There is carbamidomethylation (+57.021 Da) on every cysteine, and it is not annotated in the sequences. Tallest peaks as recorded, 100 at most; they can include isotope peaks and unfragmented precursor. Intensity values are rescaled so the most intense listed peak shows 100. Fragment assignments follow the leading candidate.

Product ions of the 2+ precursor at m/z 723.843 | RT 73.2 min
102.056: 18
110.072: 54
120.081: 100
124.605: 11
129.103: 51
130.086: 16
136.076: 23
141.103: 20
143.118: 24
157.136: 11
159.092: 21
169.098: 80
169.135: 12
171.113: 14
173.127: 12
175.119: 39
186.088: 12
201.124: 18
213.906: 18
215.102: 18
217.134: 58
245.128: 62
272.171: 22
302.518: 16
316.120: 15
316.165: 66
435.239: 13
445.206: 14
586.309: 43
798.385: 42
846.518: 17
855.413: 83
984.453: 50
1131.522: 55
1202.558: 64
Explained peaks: 175.12 = y1; 272.17 = y2; 586.31 = y4; 798.39 = y6; 855.41 = y7; 984.45 = y8; 1131.52 = y9; 1202.56 = y10; 245.13 = b2; 316.17 = b3; 217.13 = a2; 141.10 = int. PA-CO; 169.10 = int. PA; 445.21 = int. PAFE; 102.06 = Imm-E; 120.08 = Imm-F; 159.09 = Imm-W
Matches:
- FPAFEGPDWQPR: 0.99
Modified residues: none
Molecular formula: C69H91N17O18
Bonds covered: 8 of 11

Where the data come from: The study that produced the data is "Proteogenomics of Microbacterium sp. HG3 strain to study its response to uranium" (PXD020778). Sample organism: Microbacterium sp. Cleaved with trypsin. The mass spectrometer used for acquisition was Q Exactive HF.